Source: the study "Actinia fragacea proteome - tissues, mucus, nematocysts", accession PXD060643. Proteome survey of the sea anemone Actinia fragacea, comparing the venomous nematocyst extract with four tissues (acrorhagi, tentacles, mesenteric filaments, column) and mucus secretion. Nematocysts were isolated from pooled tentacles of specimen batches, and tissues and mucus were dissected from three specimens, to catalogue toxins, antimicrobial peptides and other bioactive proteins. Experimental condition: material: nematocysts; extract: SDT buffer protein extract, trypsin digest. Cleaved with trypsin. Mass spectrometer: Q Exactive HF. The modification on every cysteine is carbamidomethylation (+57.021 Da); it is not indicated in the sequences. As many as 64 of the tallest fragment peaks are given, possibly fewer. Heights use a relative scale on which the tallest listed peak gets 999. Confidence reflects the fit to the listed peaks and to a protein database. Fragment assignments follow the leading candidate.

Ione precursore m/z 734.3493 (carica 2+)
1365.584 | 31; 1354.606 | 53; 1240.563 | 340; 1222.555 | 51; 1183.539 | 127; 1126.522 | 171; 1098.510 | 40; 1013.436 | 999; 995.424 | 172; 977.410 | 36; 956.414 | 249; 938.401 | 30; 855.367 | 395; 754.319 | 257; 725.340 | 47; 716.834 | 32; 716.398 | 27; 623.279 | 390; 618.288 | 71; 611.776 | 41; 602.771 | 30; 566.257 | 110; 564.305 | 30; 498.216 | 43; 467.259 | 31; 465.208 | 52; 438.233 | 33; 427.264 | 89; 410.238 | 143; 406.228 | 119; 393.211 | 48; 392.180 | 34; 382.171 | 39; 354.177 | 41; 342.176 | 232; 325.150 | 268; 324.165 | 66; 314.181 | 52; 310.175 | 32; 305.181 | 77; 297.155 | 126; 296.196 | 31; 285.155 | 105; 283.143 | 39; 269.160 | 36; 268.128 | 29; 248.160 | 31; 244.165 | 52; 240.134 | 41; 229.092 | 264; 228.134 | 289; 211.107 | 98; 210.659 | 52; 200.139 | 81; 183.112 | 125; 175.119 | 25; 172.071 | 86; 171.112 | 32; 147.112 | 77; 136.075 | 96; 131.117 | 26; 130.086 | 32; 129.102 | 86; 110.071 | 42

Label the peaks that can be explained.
{"y1+": 147.112, "y2+": 248.160, "y3+": 305.181, "y4+": 406.228, "y5+": 566.257, "y6+": 623.279, "y7+": 754.319, "y8+": 855.367, "y9+": 956.414, "y10+": 1013.436, "y11+": 1126.522, "y12+": 1183.539, "y13+": 1240.563, "y14+": 1354.606, "b2+": 228.134, "b3+": 285.155, "b4+": 342.176, "y1-H2O+": 129.102, "y1-NH3+": 130.086, "y9-H2O+": 938.401, "y10-H2O+": 995.424, "y10-H2O++": 498.216, "y13-H2O+": 1222.555, "y13-H2O++": 611.776, "b2-NH3+": 211.107, "b3-NH3+": 268.128, "b4-H2O+": 324.165, "b4-NH3+": 325.150, "b5-NH3+": 438.233, "a2+": 200.139, "a4+": 314.181, "precursor-H2O++": 725.340, "internal GL": 171.112, "internal NG": 172.071, "internal NGG": 229.092}

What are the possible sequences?
LNGGLGTTMGCTGTK (0.99)